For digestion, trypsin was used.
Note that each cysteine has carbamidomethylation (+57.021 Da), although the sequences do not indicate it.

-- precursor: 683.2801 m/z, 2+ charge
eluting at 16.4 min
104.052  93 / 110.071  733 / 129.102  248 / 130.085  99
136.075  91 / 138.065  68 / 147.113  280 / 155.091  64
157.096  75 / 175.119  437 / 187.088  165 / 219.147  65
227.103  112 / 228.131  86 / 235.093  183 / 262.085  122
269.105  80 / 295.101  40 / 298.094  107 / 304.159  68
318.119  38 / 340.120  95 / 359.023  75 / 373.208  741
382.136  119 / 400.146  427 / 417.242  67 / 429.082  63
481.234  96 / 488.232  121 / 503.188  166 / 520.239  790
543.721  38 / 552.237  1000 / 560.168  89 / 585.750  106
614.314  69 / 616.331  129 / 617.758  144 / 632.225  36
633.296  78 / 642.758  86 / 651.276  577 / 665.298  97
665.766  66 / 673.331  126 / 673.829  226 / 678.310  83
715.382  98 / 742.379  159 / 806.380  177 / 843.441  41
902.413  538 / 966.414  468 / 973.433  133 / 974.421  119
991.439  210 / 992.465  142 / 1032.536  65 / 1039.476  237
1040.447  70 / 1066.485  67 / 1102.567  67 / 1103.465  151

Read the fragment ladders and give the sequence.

With a charge of 2+, the precursor at m/z 683.2801 amounts to 1364.546 Da as a neutral molecule.

The y series goes from the C-terminus, and its starting value is water plus a proton (19.018):
y1 175.119: +156.101 = R
y2 304.159: +129.040 = E
y3 417.242: +113.083 = L/I
y ion 806.380: +389.138 = a gap of unknown composition
y ion 966.414: +160.034 = C(+57.02)
y ion 1103.465: +137.051 = H
Interval from the last y ion to the full peptide (MH+): 262.09 = a gap consistent with D + F, or M + M

Take a proton (1.007) as the start and read the b series from the N-terminus:
b ion 400.146: +399.139 = a gap of unknown composition
b ion 560.168: +160.022 = C(+57.02)

What the steps support is [262.09]HC[389.138]LER; they leave the rest open. Leu and Ile weigh the same, so both are written L.

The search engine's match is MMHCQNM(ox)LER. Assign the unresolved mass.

MM weighs 262.081, for the gap of 262.09.
QNM(ox) weighs 389.137, for the gap of 389.138.
Its calculated mass is 1364.546 Da, and the precursor gives 1364.546.

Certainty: near certain
Explained peaks: immonium M = 104.052 | immonium H = 110.071 | y_1 = 175.119 | a_2 = 235.093 | y_2 = 304.159 | b_3-H2O = 382.136 | b_3 = 400.146 | y_3 = 417.242 | y_8-CH4SO++ = 520.239 | y_8-NH3++ = 543.721 | y_8++ = 552.237 | b_4 = 560.168 | y_9++ = 617.758 | prec-CH4SO++ = 651.276 | y_6-CH4SO = 742.379 | y_6 = 806.380 | y_7-CH4SO = 902.413 | y_7 = 966.414 | y_8-CH4SO = 1039.476 | y_8 = 1103.465
Probably co-isolated: EGGNYQVKDPEK, charge 2, m/z 682.33; its peaks: y_1 = 147.113 | y_3 = 373.208 | y_4 = 488.232 | y_5 = 616.331 | b_9 = 991.439